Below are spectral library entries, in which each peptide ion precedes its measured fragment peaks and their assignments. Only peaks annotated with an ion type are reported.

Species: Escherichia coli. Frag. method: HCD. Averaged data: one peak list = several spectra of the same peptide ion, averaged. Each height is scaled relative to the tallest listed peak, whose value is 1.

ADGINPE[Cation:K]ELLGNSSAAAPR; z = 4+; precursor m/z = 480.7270
	'977.40','0.052' "b_9"
	'864.31','0.049' "b_8"
	'717.26','0.060' "b_7-H2O"
	'572.32','0.125' "y_6"
	'485.28','0.645' "y_5"
	'414.25','1.000' "y_4"
	'343.21','0.420' "y_3"
	'326.18','0.087' "y_3-NH3"
	'272.17','0.459' "y_2"
	'255.15','0.576' "y_2-NH3"
	'187.07','0.076' "b_2"
	'175.12','0.411' "y_1"
	'159.08','0.128' "a_2"
	'158.09','0.102' "y_1-NH3"
	'143.08','0.117' "AA internal"
	'115.09','0.161' "AA-CO internal"
	'102.06','0.110' "E immonium"
Chance of being right: 0.99

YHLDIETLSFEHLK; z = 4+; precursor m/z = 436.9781
	'873.48','0.082' "y_7"
	'771.37','0.097' "b_6"
	'760.40','0.933' "y_6"
	'743.38','0.036' "a_6"
	'742.39','0.044' "y_6-H2O"
	'673.37','0.290' "y_5"
	'642.33','0.372' "b_5"
	'543.29','0.056' "y_9-H2O++"
	'529.24','0.978' "b_4"
	'526.30','0.254' "y_4"
	'508.29','0.076' "y_4-H2O"
	'501.21','0.182' "SFEH internal"
	'487.77','0.036' "y_8++"
	'479.26','0.068' "HLDI internal"
	'478.76','0.036' "y_8-H2O++"
	'397.26','0.224' "y_3"
	'380.70','0.245' "y_6++"
	'380.19','0.063' "EHL internal"
	'366.18','0.199' "HLD internal"
	'337.19','0.066' "y_5++"
	'301.13','0.777' "b_2"
	'273.13','0.117' "a_2"
	'267.11','0.102' "EH internal"
	'265.12','0.046' "b_4++"
	'260.20','0.130' "y_2"
	'251.15','0.185' "HL internal"
	'249.10','0.051' "EH-H2O internal"
	'235.11','0.047' "SF internal"
	'223.16','0.076' "HL-CO internal"
	'215.14','0.179' "TL internal"
	'207.11','0.229' "SF-CO internal"
	'201.12','0.134' "LS internal"
	'197.13','0.067' "TL-H2O internal"
	'187.14','1.000' "TL-CO internal"
	'173.13','0.077' "LS-CO internal"
	'147.11','0.170' "y_1"
	'136.08','0.152' "Y immonium"
	'130.09','0.106' "y_1-NH3"
	'129.10','0.112' "y_1-H2O"
Chance of being right: 0.99

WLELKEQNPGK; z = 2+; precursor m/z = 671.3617
	'1155.64','0.123' "y_10"
	'1042.56','0.689' "y_9"
	'1041.54','0.136' "b_8"
	'927.50','0.048' "b_7"
	'913.52','0.357' "y_8"
	'800.43','0.379' "y_7"
	'783.41','0.049' "y_7-NH3"
	'782.42','0.055' "b_6-NH3"
	'662.85','0.371' "precursor-NH3++"
	'662.36','0.087' "precursor-H2O++"
	'578.33','0.276' "y_10++"
	'543.29','0.116' "y_5"
	'542.30','0.062' "b_4"
	'526.27','0.048' "y_5-NH3"
	'521.78','0.163' "y_9++"
	'457.26','0.082' "y_8++"
	'429.22','0.351' "b_3"
	'415.23','0.133' "y_4"
	'400.72','0.047' "y_7++"
	'301.19','0.687' "y_3"
	'300.17','0.445' "b_2"
	'283.18','0.068' "y_3-H2O"
	'272.18','1.000' "a_2"
	'242.19','0.053' "LK internal"
	'204.14','0.173' "y_2"
	'186.13','0.049' "y_2-H2O"
	'159.09','0.409' "W immonium"
	'147.11','0.339' "y_1"
	'130.09','0.150' "y_1-NH3"
	'129.10','0.735' "y_1-H2O"
Chance of being right: 0.99

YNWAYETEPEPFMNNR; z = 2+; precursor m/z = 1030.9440
	'1526.65','0.196' "y_12"
	'1234.56','0.313' "y_10"
	'1133.51','0.225' "y_9"
	'1004.46','1.000' "y_8"
	'778.37','0.519' "y_6"
	'535.23','0.133' "b_4"
	'518.21','0.135' "b_4-NH3"
	'494.23','0.190' "y_8-NH3++"
	'464.19','0.197' "b_3"
	'278.11','0.405' "b_2"
	'175.12','0.197' "y_1"
	'159.09','0.341' "W immonium"
	'136.08','0.329' "Y immonium"
Chance of being right: 0.99

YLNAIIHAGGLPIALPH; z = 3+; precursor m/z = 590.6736
	'1123.63','0.021' "b_11"
	'1010.55','0.020' "b_10"
	'647.38','0.029' "y_6"
	'462.24','0.030' "b_4"
	'437.25','0.036' "y_4"
	'391.20','0.037' "b_3"
	'366.21','0.026' "y_3"
	'324.20','0.022' "y_6++"
	'323.15','0.036' "HAGG internal"
	'322.19','0.022' "IHA internal"
	'277.15','0.062' "b_2"
	'253.13','0.577' "y_2"
	'251.15','0.039' "IH internal"
	'249.16','0.329' "a_2"
	'235.12','0.305' "y_2-H2O"
	'223.16','0.019' "IH-CO internal"
	'209.10','0.032' "HA internal"
	'171.11','0.018' "GL internal"
	'156.08','0.372' "y_1"
	'143.12','0.036' "GL-CO internal"
	'136.08','1.000' "Y immonium"
	'110.07','0.219' "H immonium"
Chance of being right: 0.99